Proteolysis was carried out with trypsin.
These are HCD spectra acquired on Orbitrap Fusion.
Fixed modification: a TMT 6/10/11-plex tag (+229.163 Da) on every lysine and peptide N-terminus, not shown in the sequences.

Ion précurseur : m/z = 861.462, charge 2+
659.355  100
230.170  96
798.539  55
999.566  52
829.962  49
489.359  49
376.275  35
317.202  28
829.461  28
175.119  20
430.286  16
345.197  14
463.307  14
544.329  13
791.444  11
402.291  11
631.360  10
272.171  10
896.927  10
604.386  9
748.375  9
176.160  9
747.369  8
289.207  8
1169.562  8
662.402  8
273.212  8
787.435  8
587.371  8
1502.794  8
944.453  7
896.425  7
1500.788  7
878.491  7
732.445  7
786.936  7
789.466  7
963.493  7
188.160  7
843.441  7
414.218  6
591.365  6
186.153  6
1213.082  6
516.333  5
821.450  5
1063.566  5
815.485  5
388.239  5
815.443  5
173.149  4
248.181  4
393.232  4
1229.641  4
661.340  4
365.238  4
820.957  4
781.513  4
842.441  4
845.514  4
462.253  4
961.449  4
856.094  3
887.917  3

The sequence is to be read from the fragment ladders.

The neutral mass is 1720.909 Da for the 2+ precursor at m/z 861.462.

y ladder, read from the C-terminal end, beginning with water plus a proton (19.018):
y1 376.275: +357.257 = K(+229.16)
y2 489.359: +113.084 = L/I
y3 604.386: +115.027 = D
y4 732.445: +128.059 = Q
y ion 1063.566: +331.121 = an unassigned stretch
Interval from the last y ion to the full peptide (MH+): 658.35 = an unassigned stretch

b series (read from the N-terminus; start 1.007, a proton):
b1 317.202: +316.195 = S with the terminal +229.16
b2 430.286: +113.084 = L/I
b3 544.329: +114.043 = N
b4 659.355: +115.026 = D
b6 843.441: +184.086 = a mass that would fit P + S

Given the precursor mass, the b ion at 843.441 and the y ion at 732.445 break bonds that are 147.04 apart: M(+15.99)

The steps fix SLND(184.086 Da)M[+15.9949]QDLK, where a mass stands for residues that they leave open. Each L may be isoleucine.

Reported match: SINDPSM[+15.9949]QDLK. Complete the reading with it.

184.086: PS, 184.085 by calculation
Peptide mass: 1720.907 Da (calculated).

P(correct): 99%
Peak assignments: 659.355 b(4), 230.170 tag ion, 999.566 y(7)-CH4SO, 829.962 precursor-CH4SO++ iso1, 489.359 y(2), 376.275 y(1), 317.202 b(1), 829.461 precursor-CH4SO++, 430.286 b(2), 544.329 b(3), 402.291 a(2), 631.360 a(4), 604.386 y(3), 289.207 a(1), 1169.562 b(9)-CH4SO, 732.445 y(4), 843.441 b(6), 516.333 a(3), 1063.566 y(7), 815.485 y(5)-CH4SO, 815.443 a(6)